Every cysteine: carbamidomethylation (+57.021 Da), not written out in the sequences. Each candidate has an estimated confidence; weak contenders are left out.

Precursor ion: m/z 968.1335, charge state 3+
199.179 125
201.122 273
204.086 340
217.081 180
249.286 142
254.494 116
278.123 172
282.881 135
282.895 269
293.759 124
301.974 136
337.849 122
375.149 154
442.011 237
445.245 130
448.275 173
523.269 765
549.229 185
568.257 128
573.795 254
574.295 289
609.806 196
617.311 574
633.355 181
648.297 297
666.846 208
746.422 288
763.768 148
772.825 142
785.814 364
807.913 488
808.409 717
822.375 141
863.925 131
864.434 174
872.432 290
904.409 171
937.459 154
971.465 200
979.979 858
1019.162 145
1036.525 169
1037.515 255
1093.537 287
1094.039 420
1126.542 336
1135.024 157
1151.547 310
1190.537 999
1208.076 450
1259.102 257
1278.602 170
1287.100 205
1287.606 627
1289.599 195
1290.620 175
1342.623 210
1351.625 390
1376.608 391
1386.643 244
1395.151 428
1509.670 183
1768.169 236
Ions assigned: 746.422: y6, 523.269: y9^2+ +PSD, 573.795: y10^2+ +T, 617.311: y11^2+ +S, 666.846: y12^2+ +V, 807.913: y15^2+ +GPQ, 872.432: y16^2+ +E, 979.979: y18^2+ +SQ, 1036.525: y19^2+ +L, 1093.537: y20^2+ +N, 1208.076: y22^2+ +ND, 1287.100: y24^2+ +GT, 1351.625: y25^2+ +E, 1395.151: y26^2+ +S, 201.122: b2 +IS, 863.925: y16-17^2+, 971.465: y18-17^2+, 1278.602: y24-17^2+, 1342.623: y25-18^2+, 1386.643: y26-17^2+, 375.149: int(SEGT), 574.295: y10^2+ isotope, 808.409: y15^2+ isotope, 1094.039: y20^2+ isotope
First choice: ISEGTNDNLSQEGPQVSTPSDSQSIRR
Confidence: firm
Competing matches: n/a
Mods: none
Chemical formula: C116H192N38O49
Monoisotopic mass: 2901.3700 Da
Precursor error: +3.0 ppm
Explained intensity: 49%
Bond coverage: 14 of 26
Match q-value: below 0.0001
Species: Sparus aurata
Residues whose order the peaks leave open: G4-T5, N6-D7, S10-Q11, G13-Q15, P19-D21, S22-R27

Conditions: The sample analysed here came from Sparus aurata. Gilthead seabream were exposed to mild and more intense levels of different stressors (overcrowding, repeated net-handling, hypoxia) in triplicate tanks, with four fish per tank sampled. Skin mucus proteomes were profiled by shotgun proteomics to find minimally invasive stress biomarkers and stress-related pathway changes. The peptides come from proteins digested with trypsin. Data acquired on Q Exactive.